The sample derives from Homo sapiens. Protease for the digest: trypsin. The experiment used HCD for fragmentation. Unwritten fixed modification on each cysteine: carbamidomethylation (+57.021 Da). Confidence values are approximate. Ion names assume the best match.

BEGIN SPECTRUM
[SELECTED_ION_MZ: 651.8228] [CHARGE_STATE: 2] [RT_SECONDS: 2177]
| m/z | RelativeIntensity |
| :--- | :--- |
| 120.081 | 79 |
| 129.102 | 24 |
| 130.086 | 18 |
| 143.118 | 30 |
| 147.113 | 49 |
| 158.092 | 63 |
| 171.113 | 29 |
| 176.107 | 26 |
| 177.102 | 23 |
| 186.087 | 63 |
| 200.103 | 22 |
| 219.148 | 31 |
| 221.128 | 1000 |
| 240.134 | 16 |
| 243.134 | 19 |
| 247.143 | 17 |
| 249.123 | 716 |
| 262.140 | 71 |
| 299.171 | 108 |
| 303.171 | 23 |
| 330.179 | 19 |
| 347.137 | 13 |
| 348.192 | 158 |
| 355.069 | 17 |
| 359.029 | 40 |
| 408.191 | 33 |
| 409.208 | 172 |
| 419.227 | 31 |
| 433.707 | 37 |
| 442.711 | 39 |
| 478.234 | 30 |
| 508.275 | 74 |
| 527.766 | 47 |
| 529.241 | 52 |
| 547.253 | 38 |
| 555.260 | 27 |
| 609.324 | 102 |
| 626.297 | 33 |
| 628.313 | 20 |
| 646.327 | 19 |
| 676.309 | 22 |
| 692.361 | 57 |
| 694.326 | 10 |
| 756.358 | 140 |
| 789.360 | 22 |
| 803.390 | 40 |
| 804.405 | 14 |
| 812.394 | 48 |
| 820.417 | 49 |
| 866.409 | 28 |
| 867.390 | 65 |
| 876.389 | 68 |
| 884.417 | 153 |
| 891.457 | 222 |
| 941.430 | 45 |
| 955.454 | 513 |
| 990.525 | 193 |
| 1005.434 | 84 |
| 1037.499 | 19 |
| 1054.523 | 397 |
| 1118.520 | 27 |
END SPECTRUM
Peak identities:
- 147.113: y(1) +K
- 262.140: y(2) +D
- 409.208: y(3) +F
- 508.275: y(4) +V
- 609.324: y(5) +T
- 756.358: y(6) +M[+15.9949]
- 884.417: y(7) +Q
- 442.711: y(7)^2
- 955.454: y(8) +A
- 478.234: y(8)^2
- 1054.523: y(9) +V
- 527.766: y(9)^2
- 249.123: b(2) +TF
- 348.192: b(3) +V
- 419.227: b(4) +A
- 694.326: b(6) +QM[+15.9949]
- 129.102: y(1)-H2O
- 130.086: y(1)-NH3
- 692.361: y(6)-CH4SO
- 820.417: y(7)-CH4SO
- 866.409: y(7)-H2O
- 867.390: y(7)-NH3
- 433.707: y(7)-H2O^2
- 891.457: y(8)-CH4SO
- 990.525: y(9)-CH4SO
- 1037.499: y(9)-NH3
- 330.179: b(3)-H2O
- 676.309: b(6)-H2O
- 221.128: a(2)
- 143.118: int(VA-CO)
- 171.113: int(VA)
- 200.103: int(AQ)
- 219.148: int(FV-CO)
- 247.143: int(FV)
- 299.171: int(VAQ)
- 347.137: int(AQM[+15.9949])
- 120.081: imm(F)
Match: TFVAQM[+15.9949]TVFDK (very high, 99%)
Calculated mass: 1301.6326 Da
Bonds covered: 9 of 10
Protein: Polycomb protein SUZ12 (SUZ12, Q15022)